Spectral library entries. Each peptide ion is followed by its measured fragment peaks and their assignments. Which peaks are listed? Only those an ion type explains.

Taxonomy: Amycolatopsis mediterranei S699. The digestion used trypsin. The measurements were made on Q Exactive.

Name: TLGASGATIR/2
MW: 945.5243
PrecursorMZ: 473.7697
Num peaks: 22
74.061 5 a1
86.097 23 immonium L/I
101.071 13 int. GA-28
129.066 5 int. GA
143.118 20 int. LG-28
158.092 2 y1-17
159.076 3 int. AS
171.112 14 int. LG
175.119 15 y1
187.144 100 a2
197.128 2 b2-18
215.139 19 b2
254.149 2 b3-18
271.176 1 y2-17
272.160 9 b3
288.203 13 y2
389.249 4 y3
517.310 8 y5
604.340 19 y6
675.375 7 y7
714.389 3 y8-18
732.398 82 y8
Match probability: 0.99

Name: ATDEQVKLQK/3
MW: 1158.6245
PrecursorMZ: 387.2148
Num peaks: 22
84.045 18 immonium E-18
84.081 20 immonium K-17
86.097 92 immonium L/I
101.071 22 immonium Q
102.055 9 immonium E
129.102 100 y1-18
130.086 14 y1-17
145.097 18 a2
147.113 21 y1
155.081 6 b2-18
173.091 9 b2
258.144 4 y2-17
373.134 8 int. DEQ
427.756 10 y7-18^2
436.764 3 y7^2
494.276 14 y8^2
516.346 8 y4
544.798 9 y9^2
615.413 9 y5
726.439 3 y6-17
743.474 8 y6
872.524 3 y7
Match probability: 0.99

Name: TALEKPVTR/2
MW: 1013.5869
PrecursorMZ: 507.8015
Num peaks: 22
72.081 26 immonium V
74.061 13 a1
84.045 11 immonium E-18
84.081 18 immonium K-17
86.097 56 immonium L/I
145.097 40 a2
173.092 52 b2
175.119 25 y1
197.128 6 int. PV
215.138 13 int. LE-28
243.133 7 int. LE
286.175 16 b3
300.695 5 y5^2
365.219 4 y6^2
421.754 45 y7^2
457.278 24 y8^2
472.287 100 y4
498.794 6 prec-18^2
600.383 43 y5
711.409 4 y6-18
729.424 64 y6
842.512 38 y7
Match probability: 0.99

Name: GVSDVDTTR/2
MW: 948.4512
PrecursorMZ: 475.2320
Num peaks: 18
72.081 27 immonium V
74.060 3 immonium T
129.102 100 a2
157.097 21 b2
175.071 3 int. SD-28
175.118 9 y1
187.107 1 int. VS
203.065 4 int. SD
244.128 5 b3
276.166 3 y2
341.143 2 b4-18
359.155 1 b4
377.213 14 y3
466.230 2 prec-18^2
492.241 21 y4
591.309 24 y5
706.338 11 y6
793.367 51 y7
Match probability: 0.99

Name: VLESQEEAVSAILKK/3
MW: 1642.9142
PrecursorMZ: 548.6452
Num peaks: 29
129.102 28 y1-18
147.112 17 y1
159.076 4 int. SA
185.165 100 a2
199.180 22 int. IL-28
213.159 35 b2
215.138 7 int. LE-28
216.097 16 int. SQ
227.175 9 int. IL
241.081 4 int. EE-18
242.187 5 int. LK
243.134 5 int. LE
259.090 5 int. EE
275.209 8 y2
345.140 5 int. ESQ
388.289 19 y3
474.181 5 int. ESQE
599.339 6 y11-18^2
599.842 6 y11-17^2
651.866 16 y12^2
659.442 42 y6
707.380 20 y13-18^2
716.391 36 y13^2
758.505 17 y7
772.924 6 y14^2
773.427 8 y14^2 isotope
829.548 29 y8
958.602 26 y9
1087.628 24 y10
Match probability: 0.99

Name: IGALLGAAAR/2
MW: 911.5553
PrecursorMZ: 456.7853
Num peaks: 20
86.097 100 immonium L/I
143.118 5 a2
157.133 6 int. AL-28
158.092 2 y1-17
171.112 26 b2
175.119 19 y1
185.129 5 int. AL
199.181 5 int. LL-28
214.155 3 a3
227.176 4 int. LL
242.149 43 b3
317.191 2 y3
327.238 15 a4
355.233 12 b4
388.229 5 y4
445.251 61 y5
558.335 46 y6
671.420 15 y7
742.456 9 y8
799.476 26 y9
Match probability: 0.99